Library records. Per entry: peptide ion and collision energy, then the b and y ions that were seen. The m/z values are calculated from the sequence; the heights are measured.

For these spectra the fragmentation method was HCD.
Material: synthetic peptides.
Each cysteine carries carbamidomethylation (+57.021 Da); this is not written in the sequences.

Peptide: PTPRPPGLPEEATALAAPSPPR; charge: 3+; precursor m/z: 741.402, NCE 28
175.119 30 y1
199.108 180 b2
272.172 16 y2
277.158 96 y5²⁺
312.677 27 y6²⁺
352.198 24 b7²⁺
369.224 79 y3
404.737 17 y8²⁺
408.740 12 b8²⁺
452.262 53 b4
456.257 32 y4
457.266 29 b9²⁺
521.788 33 b10²⁺
553.309 999 y5
586.309 152 b11²⁺
621.828 226 b12²⁺
624.346 566 y6
672.351 218 b13²⁺
695.383 757 y7
703.389 25 b7
703.867 62 y14²⁺
707.870 356 b14²⁺
764.412 280 b15²⁺
799.930 273 b16²⁺
808.468 397 y8
816.473 279 b8
835.449 166 b17²⁺
879.505 196 y9
885.973 30 y18²⁺
927.491 17 b19²⁺
980.552 136 y10
1012.550 196 y20²⁺
1042.568 42 b10
1051.589 49 y11
1063.074 26 y21²⁺
1171.611 37 b11
1180.632 26 y12
1242.648 53 b12
1309.675 14 y13
1414.733 22 b14
1669.891 13 b17

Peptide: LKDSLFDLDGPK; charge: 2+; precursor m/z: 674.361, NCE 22
147.113 26 y1
242.186 515 b2
244.166 24 y2
301.187 395 y3
357.213 216 b3
416.214 39 y4
444.245 67 b4
529.298 129 y5
557.329 230 b5
617.819 432 y11²⁺
644.325 145 y6
704.398 86 b6
791.393 398 y7
819.425 82 b7
904.477 116 y8
932.509 15 b8
991.509 217 y9
1047.536 202 b9
1104.557 18 b10
1106.536 999 y10
1234.631 22 y11

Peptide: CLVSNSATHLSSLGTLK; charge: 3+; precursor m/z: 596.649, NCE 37
147.113 725 y1
260.197 389 y2
274.122 999 b2
361.245 113 y3
373.190 349 b3
418.266 284 y4
478.282 279 y9²⁺
528.806 91 y10²⁺
531.350 109 y5
564.325 94 y11²⁺
607.841 113 y12²⁺
618.382 186 y6
705.414 849 y7
708.378 476 y14²⁺
757.912 205 y15²⁺
818.498 562 y8
955.557 454 y9
1056.605 476 y10
1127.642 84 y11
1214.674 71 y12

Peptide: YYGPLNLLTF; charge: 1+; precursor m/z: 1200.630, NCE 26
267.134 42 y2
327.134 23 b2
380.218 29 y3
384.155 67 b3
493.302 12 y4
594.292 238 b5
607.345 59 y5
708.335 317 b6
720.429 13 y6
817.482 312 y7
821.419 999 b7
874.503 624 y8
934.503 675 b8
1035.551 300 b9
1037.567 53 y9

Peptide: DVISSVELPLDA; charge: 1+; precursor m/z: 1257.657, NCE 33
205.082 18 y2
215.103 277 b2
318.166 50 y3
328.187 504 b3
415.219 999 y4
502.251 87 b5
528.303 234 y5
601.319 113 b6
657.345 12 y6
730.362 269 b7
756.414 7 y7
843.446 28 y8
940.499 8 b9

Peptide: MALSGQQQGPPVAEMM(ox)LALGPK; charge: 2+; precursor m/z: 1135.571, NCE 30
147.113 72 y1
203.085 243 b2
244.166 261 y2
301.187 687 y3
316.169 249 b3
403.201 138 b4
414.271 265 y4
485.308 426 y5
588.281 316 b6
598.392 181 y6
685.365 234 y13²⁺
716.340 381 b7
844.398 293 b8
876.468 154 y8
901.420 213 b9
1005.511 192 y9
1076.548 455 y10
1194.594 91 b12
1272.669 229 y12
1369.722 905 y13
1426.743 999 y14
1554.802 261 y15
1682.860 103 y16

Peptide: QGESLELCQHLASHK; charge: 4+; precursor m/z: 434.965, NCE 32
147.113 728 y1
186.087 96 b2
284.172 184 y2
315.130 224 b3
365.191 123 y9³⁺
371.204 224 y3
402.162 451 b4
410.725 65 y7²⁺
442.241 365 y4
490.740 999 y8²⁺
515.246 188 b5
547.282 778 y9²⁺
555.325 275 y5
611.803 345 y10²⁺
644.289 79 b6
692.384 322 y6
820.442 103 y7
980.473 75 y8

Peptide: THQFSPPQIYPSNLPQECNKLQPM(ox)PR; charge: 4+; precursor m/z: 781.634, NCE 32
175.119 56 y1
272.172 78 y2
349.666 53 b6²⁺
398.193 116 b7²⁺
419.207 24 y3
462.222 999 b8²⁺
516.260 371 y4
518.764 328 b9²⁺
600.296 60 b10²⁺
642.317 192 y16³⁺
644.318 178 y5
644.810 44 y10²⁺
692.338 33 b12²⁺
696.672 92 y17³⁺
698.326 517 b6
749.360 54 b13²⁺
757.366 926 y12²⁺
795.378 48 b7
813.908 89 y13²⁺
870.930 115 y14²⁺
885.497 41 y7
914.446 201 y15²⁺
923.437 643 b8
962.972 947 y16²⁺
999.540 50 y8
1036.521 416 b9
1044.504 138 y17²⁺
1101.046 45 y18²⁺
1159.571 50 y9
1199.584 161 b10
1416.672 40 y11
1513.725 185 y12

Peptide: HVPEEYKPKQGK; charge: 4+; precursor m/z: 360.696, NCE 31
147.113 103 y1
154.101 37 y4³⁺
167.597 18 b3²⁺
204.134 190 y2
237.135 999 b2
279.174 81 y5²⁺
283.504 56 y7³⁺
332.193 182 y3
343.221 74 y6²⁺
370.198 46 b9³⁺
401.884 43 y10³⁺
424.753 43 y7²⁺
460.288 102 y4
463.230 164 b4
489.274 62 y8²⁺
557.341 824 y5
685.436 56 y6
848.499 34 y7

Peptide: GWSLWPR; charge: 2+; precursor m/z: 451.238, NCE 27
175.119 42 y1
244.108 330 b2
272.172 184 y2
286.171 3 y4²⁺
331.140 61 b3
444.224 7 b4
458.251 280 y3
571.335 167 y4
630.303 6 b5
658.367 999 y5